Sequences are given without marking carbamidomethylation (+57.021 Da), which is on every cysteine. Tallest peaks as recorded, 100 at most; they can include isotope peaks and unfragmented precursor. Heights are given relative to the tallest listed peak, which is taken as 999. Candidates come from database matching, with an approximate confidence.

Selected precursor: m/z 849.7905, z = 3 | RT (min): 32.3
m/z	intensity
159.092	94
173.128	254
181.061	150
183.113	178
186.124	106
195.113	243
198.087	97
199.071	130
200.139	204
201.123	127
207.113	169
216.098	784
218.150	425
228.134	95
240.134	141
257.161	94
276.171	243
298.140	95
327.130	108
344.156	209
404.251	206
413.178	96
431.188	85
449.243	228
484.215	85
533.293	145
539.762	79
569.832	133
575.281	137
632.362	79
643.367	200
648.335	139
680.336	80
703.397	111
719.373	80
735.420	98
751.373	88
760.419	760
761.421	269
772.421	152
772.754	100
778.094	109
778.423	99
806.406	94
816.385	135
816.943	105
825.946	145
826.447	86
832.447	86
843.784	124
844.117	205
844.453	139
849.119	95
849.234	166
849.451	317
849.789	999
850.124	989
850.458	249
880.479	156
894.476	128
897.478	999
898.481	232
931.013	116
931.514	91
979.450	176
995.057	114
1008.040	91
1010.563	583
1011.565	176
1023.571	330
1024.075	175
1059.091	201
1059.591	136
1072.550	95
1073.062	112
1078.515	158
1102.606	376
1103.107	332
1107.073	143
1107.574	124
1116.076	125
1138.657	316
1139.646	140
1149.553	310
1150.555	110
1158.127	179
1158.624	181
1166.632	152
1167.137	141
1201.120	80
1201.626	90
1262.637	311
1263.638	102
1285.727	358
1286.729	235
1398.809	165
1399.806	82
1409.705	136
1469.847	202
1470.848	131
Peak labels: 218.150 is y2; 404.251 is y4; 533.293 is y5; 632.362 is y6; 703.397 is y7; 760.419 is y8; 897.478 is y9; 449.243 is y9^2; 1010.563 is y10; 1138.657 is y11; 569.832 is y11^2; 1285.727 is y12; 643.367 is y12^2; 1398.809 is y13; 1469.847 is y14; 735.420 is y14^2; 931.013 is y17^2; 995.057 is y18^2; 1023.571 is y19^2; 1059.091 is y20^2; 1102.606 is y21^2; 1166.632 is y22^2; 778.094 is y22^3; 216.098 is b2; 344.156 is b3; 431.188 is b4; 816.385 is b8; 979.450 is b9; 1078.515 is b10; 539.762 is b10^2; 1149.553 is b11; 575.281 is b11^2; 1262.637 is b12; 1409.705 is b13; 825.946 is b15^2; 894.476 is b16^2; 1008.040 is b19^2; 1072.550 is b20^2; 1116.076 is b21^2; 1201.120 is b23^2; 200.139 is y2-H2O; 201.123 is y2-NH3; 1158.127 is y22-NH3^2; 198.087 is b2-H2O; 199.071 is b2-NH3; 327.130 is b3-NH3; 413.178 is b4-H2O; 484.215 is b5-H2O; 816.943 is b15-H2O^2; 1107.073 is b21-H2O^2; 843.784 is prec-H2O^3; 849.789 is prec^3; 186.124 is internal GK; 228.134 is internal GAV; 257.161 is internal AGK; 276.171 is internal FK; 761.421 is y8 iso1; 778.423 is y22^3 iso1; 826.447 is b15^2 iso1; 844.117 is prec-H2O^3 iso1; 844.453 is prec-H2O^3 iso2; 850.124 is prec^3 iso1; 850.458 is prec^3 iso2; 898.481 is y9 iso1; 931.514 is y17^2 iso1; 1011.565 is y10 iso1; 1024.075 is y19^2 iso1; 1059.591 is y20^2 iso1; 1103.107 is y21^2 iso1; 1107.574 is b21-H2O^2 iso1; 1150.555 is b11 iso1; 1158.624 is y22-NH3^2 iso1; 1167.137 is y22^2 iso1; 1201.626 is b23^2 iso1; 1263.638 is b12 iso1; 1286.729 is y12 iso1; 1399.806 is y13 iso1; 1470.848 is y14 iso1
Potential peptides: {"SQQSAGKEYVAIFKLHGAVESVAK": 0.99}
Calculated monoisotopic mass: 2546.3493 Da | Measured neutral mass: 2546.350 Da | Residues the ladder does not order: S1-Q2

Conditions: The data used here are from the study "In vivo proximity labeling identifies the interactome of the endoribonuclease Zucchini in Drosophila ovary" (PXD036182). Taxon: Drosophila melanogaster. Sample details: material: ovary; genotype: transgenic Zucchini-TurboID; treatment: bait: Zucchini-TurboID; extract: streptavidin-enriched biotinylated peptides. Cleaved with trypsin. Instrument = Orbitrap Eclipse; fragmentation = HCD.